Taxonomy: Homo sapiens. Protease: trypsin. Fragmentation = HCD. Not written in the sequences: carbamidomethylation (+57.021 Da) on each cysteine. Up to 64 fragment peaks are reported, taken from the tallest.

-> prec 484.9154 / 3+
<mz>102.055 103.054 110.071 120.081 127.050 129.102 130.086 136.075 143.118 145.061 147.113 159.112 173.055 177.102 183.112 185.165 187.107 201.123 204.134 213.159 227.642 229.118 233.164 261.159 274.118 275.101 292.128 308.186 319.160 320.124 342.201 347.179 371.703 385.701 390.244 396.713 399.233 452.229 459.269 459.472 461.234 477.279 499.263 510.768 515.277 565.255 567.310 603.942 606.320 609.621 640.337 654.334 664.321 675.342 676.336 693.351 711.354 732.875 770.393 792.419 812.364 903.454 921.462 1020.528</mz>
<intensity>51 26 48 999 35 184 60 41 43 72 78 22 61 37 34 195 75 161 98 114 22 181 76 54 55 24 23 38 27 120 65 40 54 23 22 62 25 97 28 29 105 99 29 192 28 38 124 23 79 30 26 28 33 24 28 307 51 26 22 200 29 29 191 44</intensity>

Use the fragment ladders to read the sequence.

The neutral mass of the precursor (m/z 484.9154, 3+) is 1451.724 Da.

Series: y; read from: C-terminus; start: water plus a proton (19.018):
y1 147.113: +128.095 = K
y3 390.244: +243.131 = possibly D + K, or R + S (order not shown)
y4 477.279: +87.035 = S
y5 606.320: +129.041 = E
y6 693.351: +87.031 = S
y7 792.419: +99.068 = V
y8 921.462: +129.043 = E
y9 1020.528: +99.066 = V
Delta (MH+ - last y): 432.20 = a gap, left open

From a start of one proton (1.007), the b ions read from the N-terminal end:
b2 173.055: +172.048 = possibly D + G (order not shown)
b3 320.124: +147.069 = F

Between the cleavages of b 320.124 and y 1020.528, by the precursor mass: 113.09 = L/I

These steps get as far as <gap 172.048>FLVEVSES<gap 243.131>K, leaving the gaps open. L = Leu or Ile.

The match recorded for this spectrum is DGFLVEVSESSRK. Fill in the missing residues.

172.048: DG, 172.048 by calculation
243.131: SR, 243.133 by calculation
Total: 1451.726 Da calculated, 1451.724 Da from the precursor.

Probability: 99%
Annotated peaks: [(102.055, "E immonium"), (120.081, "F immonium"), (129.102, "y1-H2O"), (130.086, "y1-NH3"), (145.061, "a2"), (147.113, "y1"), (159.112, "internal-VS-CO"), (173.055, "b2"), (185.165, "internal-LV-CO"), (187.107, "internal-VS"), (201.123, "internal-VE-CO"), (213.159, "internal-LV"), (229.118, "internal-VE"), (233.164, "internal-FL-CO"), (261.159, "internal-FL"), (292.128, "a3"), (320.124, "b3"), (342.201, "internal-LVE"), (347.179, "y6^2"), (390.244, "y3"), (396.713, "y7^2"), (452.229, "y8-H2O^2"), (459.269, "y4-H2O"), (461.234, "y8^2"), (477.279, "y4"), (510.768, "y9^2"), (567.310, "y10^2"), (606.320, "y5"), (675.342, "y6-H2O"), (693.351, "y6"), (792.419, "y7"), (903.454, "y8-H2O"), (921.462, "y8"), (1020.528, "y9")]